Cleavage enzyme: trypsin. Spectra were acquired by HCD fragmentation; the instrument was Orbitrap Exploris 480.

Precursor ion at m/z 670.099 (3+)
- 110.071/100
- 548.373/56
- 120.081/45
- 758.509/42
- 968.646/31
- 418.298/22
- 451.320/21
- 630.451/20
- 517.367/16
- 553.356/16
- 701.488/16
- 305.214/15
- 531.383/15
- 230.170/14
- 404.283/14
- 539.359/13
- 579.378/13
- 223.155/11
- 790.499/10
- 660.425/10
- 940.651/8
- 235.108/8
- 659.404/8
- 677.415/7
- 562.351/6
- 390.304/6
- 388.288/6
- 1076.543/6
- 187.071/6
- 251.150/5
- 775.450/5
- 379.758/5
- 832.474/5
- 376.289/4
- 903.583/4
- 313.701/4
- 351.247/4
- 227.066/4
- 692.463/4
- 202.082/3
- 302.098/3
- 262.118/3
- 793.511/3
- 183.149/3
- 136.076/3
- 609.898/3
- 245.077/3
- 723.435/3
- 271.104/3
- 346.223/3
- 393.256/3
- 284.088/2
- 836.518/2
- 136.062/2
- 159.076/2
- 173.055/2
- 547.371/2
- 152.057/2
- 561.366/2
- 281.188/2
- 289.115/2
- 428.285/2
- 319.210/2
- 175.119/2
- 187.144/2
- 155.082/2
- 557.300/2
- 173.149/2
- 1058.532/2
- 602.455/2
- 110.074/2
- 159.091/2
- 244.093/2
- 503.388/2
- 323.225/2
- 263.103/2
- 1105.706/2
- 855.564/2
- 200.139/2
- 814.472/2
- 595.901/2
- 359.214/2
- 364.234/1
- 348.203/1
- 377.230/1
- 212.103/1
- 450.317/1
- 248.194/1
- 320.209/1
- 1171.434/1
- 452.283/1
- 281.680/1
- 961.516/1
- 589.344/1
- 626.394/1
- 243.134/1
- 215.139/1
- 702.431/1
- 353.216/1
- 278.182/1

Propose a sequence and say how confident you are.
- (tmtpro)-VLLAGPLHILEPK(tmtpro): high

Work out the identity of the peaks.
110.071: H immonium, 155.082: int GP, 215.139: int LE-CO, 223.155: int LH-CO, 243.134: int LE, 251.150: int LH, 305.214: whole tag, 348.203: int PLH, 364.234: int LHI, 376.289: a1, 404.283: b1, 451.320: y1, 517.367: b2, 548.373: y2, 553.356: b8²⁺, 602.455: a3, 609.898: b9²⁺, 630.451: b3, 659.404: y3-H2O, 677.415: y3, 701.488: b4, 758.509: b5, 790.499: y4, 855.564: b6, 903.583: y5, 940.651: a7, 968.646: b7, 1105.706: b8